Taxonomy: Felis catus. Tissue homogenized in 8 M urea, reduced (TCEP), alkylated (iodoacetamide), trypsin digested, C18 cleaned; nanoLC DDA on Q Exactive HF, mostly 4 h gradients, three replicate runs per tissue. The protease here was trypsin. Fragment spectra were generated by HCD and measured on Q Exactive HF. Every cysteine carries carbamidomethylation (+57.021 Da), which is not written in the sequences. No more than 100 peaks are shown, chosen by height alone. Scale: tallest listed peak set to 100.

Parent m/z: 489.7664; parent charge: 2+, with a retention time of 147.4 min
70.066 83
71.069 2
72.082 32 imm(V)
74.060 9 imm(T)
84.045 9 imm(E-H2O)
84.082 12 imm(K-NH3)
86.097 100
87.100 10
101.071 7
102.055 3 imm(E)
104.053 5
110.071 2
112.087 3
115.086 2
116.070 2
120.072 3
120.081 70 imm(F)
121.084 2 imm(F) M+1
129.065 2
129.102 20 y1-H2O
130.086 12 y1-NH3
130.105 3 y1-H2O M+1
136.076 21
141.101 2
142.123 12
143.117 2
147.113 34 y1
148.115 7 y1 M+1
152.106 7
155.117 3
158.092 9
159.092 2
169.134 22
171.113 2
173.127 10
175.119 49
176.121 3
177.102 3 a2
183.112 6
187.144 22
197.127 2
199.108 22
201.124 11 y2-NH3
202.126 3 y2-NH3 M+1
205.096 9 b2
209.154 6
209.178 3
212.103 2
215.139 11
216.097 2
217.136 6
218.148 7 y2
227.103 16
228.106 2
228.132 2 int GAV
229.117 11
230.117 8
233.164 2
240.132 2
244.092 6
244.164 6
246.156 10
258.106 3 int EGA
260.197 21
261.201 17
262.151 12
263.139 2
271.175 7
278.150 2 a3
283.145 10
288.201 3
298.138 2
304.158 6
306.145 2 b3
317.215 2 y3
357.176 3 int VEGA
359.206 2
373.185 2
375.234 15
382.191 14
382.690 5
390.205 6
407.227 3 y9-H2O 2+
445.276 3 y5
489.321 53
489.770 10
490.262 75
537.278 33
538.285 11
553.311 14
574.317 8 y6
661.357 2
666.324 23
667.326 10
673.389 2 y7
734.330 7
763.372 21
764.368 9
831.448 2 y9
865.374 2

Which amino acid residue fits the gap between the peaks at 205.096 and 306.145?
Difference 101.049, in line with threonine (T) (residue mass 101.048).

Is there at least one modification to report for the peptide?
The answer is no.

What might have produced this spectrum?
FGTVEGAVAK
Conf.: 0.99
Not ruled out: none

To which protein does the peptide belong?
Prostaglandin E synthase 2 (PTGES2, A0ABI7YMH3), residues 293 to 302.